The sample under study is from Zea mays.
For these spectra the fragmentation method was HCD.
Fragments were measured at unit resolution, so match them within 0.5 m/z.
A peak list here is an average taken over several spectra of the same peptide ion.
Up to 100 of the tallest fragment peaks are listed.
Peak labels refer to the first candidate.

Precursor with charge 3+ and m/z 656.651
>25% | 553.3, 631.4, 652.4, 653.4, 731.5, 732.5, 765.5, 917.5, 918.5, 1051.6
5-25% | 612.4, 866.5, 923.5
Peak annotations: 731.5 is y7; 917.5 is y8 +W; 553.3 is b5; 652.4 is b6 +V; 765.5 is b7 +I; 866.5 is b8 +T; 923.5 is b9 +G; 1051.6 is b10 +Q; 612.4 is y6-18; 653.4 is b6 13C; 732.5 is y7 13C; 918.5 is y8 13C
Shortlist:
#1 PSC[+57.0215]HAVITGQWTPTAADR (90%)
Modifications: carbamidomethylation on C3 | Chemical formula: C84H130N26O27S | Calculated monoisotopic mass: 1966.9319 Da | Backbone bonds with an ion: 7 of 17 | Stretches of unproven order: P1-A5, T12-R18